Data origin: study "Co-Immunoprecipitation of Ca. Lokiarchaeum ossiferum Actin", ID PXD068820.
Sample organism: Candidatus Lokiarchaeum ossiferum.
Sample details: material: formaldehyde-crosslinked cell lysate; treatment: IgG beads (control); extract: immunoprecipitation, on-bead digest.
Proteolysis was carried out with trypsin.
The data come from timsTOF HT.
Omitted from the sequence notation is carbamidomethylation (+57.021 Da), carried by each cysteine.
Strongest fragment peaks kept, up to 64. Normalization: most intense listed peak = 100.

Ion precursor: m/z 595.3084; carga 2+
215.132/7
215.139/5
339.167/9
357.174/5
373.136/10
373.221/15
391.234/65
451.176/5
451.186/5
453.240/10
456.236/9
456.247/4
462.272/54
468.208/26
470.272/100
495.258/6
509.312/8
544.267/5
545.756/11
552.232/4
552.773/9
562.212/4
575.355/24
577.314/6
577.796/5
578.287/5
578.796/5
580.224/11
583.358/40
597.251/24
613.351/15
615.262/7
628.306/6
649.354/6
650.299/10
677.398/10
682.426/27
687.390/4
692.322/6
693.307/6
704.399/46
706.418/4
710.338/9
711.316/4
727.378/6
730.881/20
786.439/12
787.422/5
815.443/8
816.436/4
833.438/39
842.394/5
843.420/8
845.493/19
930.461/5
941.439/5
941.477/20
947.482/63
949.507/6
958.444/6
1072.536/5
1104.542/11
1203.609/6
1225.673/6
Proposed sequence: ELNEEIAPFK [0.99]
PTMs: none
Molecular formula: C54H84N12O18
Calculated mass: 1188.6027 Da
Intensity explained: 45%
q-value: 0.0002
Order taken from the database: E1-L2, P8-K10
Ion assignments:
215.132/7 (none)
215.139/5 (a2)
339.167/9 (b3-H2O)
357.174/5 (b3)
373.136/10 (NEE internal)
373.221/15 (y3-H2O)
391.234/65 (y3)
451.176/5 (none)
451.186/5 (none)
453.240/10 (none)
456.236/9 (none)
456.247/4 (none)
462.272/54 (y4)
468.208/26 (b4-H2O)
470.272/100 (none)
495.258/6 (none)
509.312/8 (none)
544.267/5 (none)
545.756/11 (none)
552.232/4 (none)
552.773/9 (none)
562.212/4 (none)
575.355/24 (y5)
577.314/6 (none)
577.796/5 (none)
578.287/5 (none)
578.796/5 (none)
580.224/11 (none)
583.358/40 (none)
597.251/24 (b5-H2O)
613.351/15 (none)
615.262/7 (b5)
628.306/6 (none)
649.354/6 (none)
650.299/10 (none)
677.398/10 (none)
682.426/27 (none)
687.390/4 (none)
692.322/6 (none)
693.307/6 (none)
704.399/46 (y6)
706.418/4 (none)
710.338/9 (b6-H2O)
711.316/4 (b6-NH3)
727.378/6 (none)
730.881/20 (none)
786.439/12 (none)
787.422/5 (none)
815.443/8 (none)
816.436/4 (none)
833.438/39 (y7)
842.394/5 (none)
843.420/8 (none)
845.493/19 (none)
930.461/5 (y8-NH3)
941.439/5 (none)
941.477/20 (none)
947.482/63 (y8)
949.507/6 (none)
958.444/6 (none)
1072.536/5 (none)
1104.542/11 (none)
1203.609/6 (none)
1225.673/6 (none)